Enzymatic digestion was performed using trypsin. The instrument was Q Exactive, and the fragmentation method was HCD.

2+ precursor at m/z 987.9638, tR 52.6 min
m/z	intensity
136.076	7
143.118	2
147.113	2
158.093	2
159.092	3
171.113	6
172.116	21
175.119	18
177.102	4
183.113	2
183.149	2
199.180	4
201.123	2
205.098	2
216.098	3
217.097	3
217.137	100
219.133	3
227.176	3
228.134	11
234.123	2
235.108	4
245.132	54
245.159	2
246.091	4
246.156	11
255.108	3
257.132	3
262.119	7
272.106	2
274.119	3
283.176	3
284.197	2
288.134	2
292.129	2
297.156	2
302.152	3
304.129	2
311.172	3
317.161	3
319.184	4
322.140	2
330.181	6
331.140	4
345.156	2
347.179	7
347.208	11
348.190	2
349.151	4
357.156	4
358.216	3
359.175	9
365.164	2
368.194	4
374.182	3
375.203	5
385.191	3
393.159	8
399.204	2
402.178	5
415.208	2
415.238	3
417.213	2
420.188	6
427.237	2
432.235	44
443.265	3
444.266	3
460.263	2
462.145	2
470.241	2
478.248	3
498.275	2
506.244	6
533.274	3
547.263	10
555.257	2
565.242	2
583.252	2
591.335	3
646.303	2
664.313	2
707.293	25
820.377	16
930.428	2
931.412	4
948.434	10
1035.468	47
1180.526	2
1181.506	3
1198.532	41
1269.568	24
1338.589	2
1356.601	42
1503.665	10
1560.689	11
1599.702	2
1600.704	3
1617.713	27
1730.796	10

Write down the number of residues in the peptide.
17 residues in total.

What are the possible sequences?
* MIIGGFSAYSQIC[Carbamidomethyl]DWAR - almost certain

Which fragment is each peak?
y1+ = 175.119; y2+ = 246.156; y3+ = 432.235; y4+ = 547.263; y5+ = 707.293; y6+ = 820.377; y7+ = 948.434; y8+ = 1035.468; y9+ = 1198.532; y10+ = 1269.568; y11+ = 1356.601; y12+ = 1503.665; y13+ = 1560.689; y14+ = 1617.713; y15+ = 1730.796; b2+ = 245.132; b3+ = 358.216; b4+ = 415.238; y1-NH3+ = 158.093; y3-NH3+ = 415.208; y7-H2O+ = 930.428; y7-NH3+ = 931.412; y9-H2O+ = 1180.526; y9-NH3+ = 1181.506; y11-H2O+ = 1338.589; y14-H2O+ = 1599.702; a2+ = 217.137; int. IG-CO = 143.118; int. IG = 171.113; int. GF-CO = 177.102; int. II-CO = 199.180; int. GF = 205.098; int. SQ = 216.098; int. FS-H2O = 217.097; int. II = 227.176; int. IGG = 228.134; int. FS = 235.108; int. GGF = 262.119; int. GFS-H2O = 274.119; int. IIG = 284.197; int. GFS = 292.129; int. SAY-H2O = 304.129; int. SAY = 322.140; int. GGFS = 349.151; int. IGGF = 375.203; int. QIC[Carbamidomethyl] = 402.178; int. C[Carbamidomethyl]DW = 462.145; Y immonium = 136.076; W immonium = 159.092; y14-H2O+ isotope = 1600.704

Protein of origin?
Serine hydroxymethyltransferase (glyA, B6EHX0), residues 169 to 185.

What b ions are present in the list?
b2, b3 and b4.

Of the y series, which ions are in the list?
y1, y2, y3, y4, y5, y6, y7, y8, y9, y10, y11, y12, y13, y14 and y15.